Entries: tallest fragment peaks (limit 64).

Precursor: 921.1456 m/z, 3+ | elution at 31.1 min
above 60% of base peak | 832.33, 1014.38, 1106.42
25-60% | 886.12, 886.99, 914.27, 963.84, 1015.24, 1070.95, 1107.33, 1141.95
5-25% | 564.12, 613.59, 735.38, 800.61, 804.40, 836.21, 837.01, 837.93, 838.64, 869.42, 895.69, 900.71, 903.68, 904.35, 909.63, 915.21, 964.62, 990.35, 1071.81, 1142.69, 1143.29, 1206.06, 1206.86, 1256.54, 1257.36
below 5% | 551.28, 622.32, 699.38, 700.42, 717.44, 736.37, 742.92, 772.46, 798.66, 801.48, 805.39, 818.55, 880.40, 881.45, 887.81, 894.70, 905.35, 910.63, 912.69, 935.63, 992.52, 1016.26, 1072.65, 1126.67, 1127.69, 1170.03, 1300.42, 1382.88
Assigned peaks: 1126.67 -> y10, 564.12 -> y10++, 742.92 -> y13++, 800.61 -> y14++, 836.21 -> y15++, 914.27 -> y17++, 963.84 -> y18++, 1014.38 -> y19++, 1070.95 -> y20++, 1106.42 -> y21++, 1141.95 -> y22++, 1206.06 -> y23++, 1256.54 -> y24++, 837.93 -> y24+++, 551.28 -> b5, 622.32 -> b6, 735.38 -> b7, 935.63 -> b9, 992.52 -> b10, 895.69 -> b18++, 717.44 -> b7-H2O, 736.37 -> b7 isotope
Proposed peptides:
* YSTQAAITVGVADMQVPGNKEEILAR: 99%
Monoisotopic mass: 2760.4116 Da; Precursor error: +1.2 ppm; Bonds covered: 14 of 25; Source protein: DNA-directed RNA polymerase subunit beta' (rpoC, A0ABT5US91); Protein positions: 627-652; Taxon: Eubacterium limosum; Measured neutral mass: 2760.415 Da; Residues whose order the peaks leave open: Y1-S2, M14-V16, P17-G18, N19-R26

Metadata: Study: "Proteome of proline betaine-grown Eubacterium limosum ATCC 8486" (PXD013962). The biological source of the sample is Eubacterium limosum. The enzyme used for digestion was trypsin. Instrument = Orbitrap Fusion. The fragment scans are low resolution (about ±0.5 m/z).